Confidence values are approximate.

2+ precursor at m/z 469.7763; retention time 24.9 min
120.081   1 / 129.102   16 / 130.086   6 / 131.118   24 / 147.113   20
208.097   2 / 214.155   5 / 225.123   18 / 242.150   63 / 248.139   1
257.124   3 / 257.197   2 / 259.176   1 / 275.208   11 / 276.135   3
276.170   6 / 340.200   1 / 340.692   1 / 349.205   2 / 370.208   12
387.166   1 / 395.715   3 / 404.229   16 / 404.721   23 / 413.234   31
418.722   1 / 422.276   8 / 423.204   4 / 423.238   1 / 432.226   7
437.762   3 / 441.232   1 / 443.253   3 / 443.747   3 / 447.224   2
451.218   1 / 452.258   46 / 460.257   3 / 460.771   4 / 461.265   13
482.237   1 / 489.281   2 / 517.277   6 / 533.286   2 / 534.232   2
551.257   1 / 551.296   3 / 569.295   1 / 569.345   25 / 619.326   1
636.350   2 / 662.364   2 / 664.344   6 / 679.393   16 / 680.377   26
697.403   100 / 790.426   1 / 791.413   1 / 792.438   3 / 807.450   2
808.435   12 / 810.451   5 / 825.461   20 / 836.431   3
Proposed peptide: LQQFFKK (confidence 99%)
Modifications: none
Formula: C46H71N11O10
Precursor error: -0.5 ppm
Observed mass: 937.538 Da
Fragment matches: 147.113 is y1 +K; 275.208 is y2 +K; 422.276 is y3 +F; 569.345 is y4 +F; 697.403 is y5 +Q; 349.205 is y5^2; 825.461 is y6 +Q; 413.234 is y6^2; 242.150 is b2 +LQ; 370.208 is b3 +Q; 517.277 is b4 +F; 664.344 is b5 +F; 792.438 is b6 +K; 129.102 is y1-H2O; 130.086 is y1-NH3; 257.197 is y2-H2O; 680.377 is y5-NH3; 340.692 is y5-NH3^2; 808.435 is y6-NH3; 404.721 is y6-NH3^2; 225.123 is b2-NH3; 214.155 is a2; 489.281 is a4; 636.350 is a5; 460.771 is parent-H2O^2; 461.265 is parent-NH3^2; 248.139 is internal-QF-CO; 257.124 is internal-QQ; 276.135 is internal-QF; 276.170 is internal-FK; 423.204 is internal-QFF; 423.238 is internal-FFK; 551.296 is internal-QFFK; 120.081 is imm(F)

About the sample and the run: Experimental condition: run type: standard. The data were collected using HCD fragmentation. Source: synthetic peptides.